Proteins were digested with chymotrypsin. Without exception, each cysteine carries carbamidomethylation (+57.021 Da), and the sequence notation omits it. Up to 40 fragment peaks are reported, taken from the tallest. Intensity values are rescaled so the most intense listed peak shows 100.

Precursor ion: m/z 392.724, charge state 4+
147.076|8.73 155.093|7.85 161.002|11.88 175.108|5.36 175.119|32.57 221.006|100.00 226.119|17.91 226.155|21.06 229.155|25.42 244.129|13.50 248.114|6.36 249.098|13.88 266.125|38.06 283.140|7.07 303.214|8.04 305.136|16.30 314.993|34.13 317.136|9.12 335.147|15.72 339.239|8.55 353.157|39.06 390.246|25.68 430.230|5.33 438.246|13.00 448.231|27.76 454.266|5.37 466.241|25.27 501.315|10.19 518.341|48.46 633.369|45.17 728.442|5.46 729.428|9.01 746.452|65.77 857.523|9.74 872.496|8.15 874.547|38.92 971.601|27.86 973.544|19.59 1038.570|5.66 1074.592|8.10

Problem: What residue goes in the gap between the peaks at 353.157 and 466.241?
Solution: Gap 113.084: leucine or isoleucine (L/I), residue mass 113.084.

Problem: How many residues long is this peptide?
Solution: Length: 13 residues.

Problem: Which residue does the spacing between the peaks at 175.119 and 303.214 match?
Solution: Gap of 128.095 observed, consistent with residue mass 128.095 for lysine (K).

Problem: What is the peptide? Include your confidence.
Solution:
1) HQSLMPKLDKSKR (99%)

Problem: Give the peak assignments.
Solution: 175.12 y1, 226.16 int PK, 244.13 int DK, 248.11 b2-H2O, 249.10 b2-NH3, 266.13 b2, 303.21 y2, 335.15 b3-H2O, 339.24 int PKL, 353.16 b3, 390.25 y3, 438.25 a4, 448.23 b4-H2O, 454.27 int PKLD, 466.24 b4, 501.32 y4-NH3, 518.34 y4, 633.37 y5, 728.44 y6-H2O, 729.43 y6-NH3, 746.45 y6, 857.52 y7-NH3, 874.55 y7, 971.60 y8

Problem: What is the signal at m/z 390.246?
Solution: That's y3 at m/z 390.246, in other words the last 3 residues (SKR), charge 1+.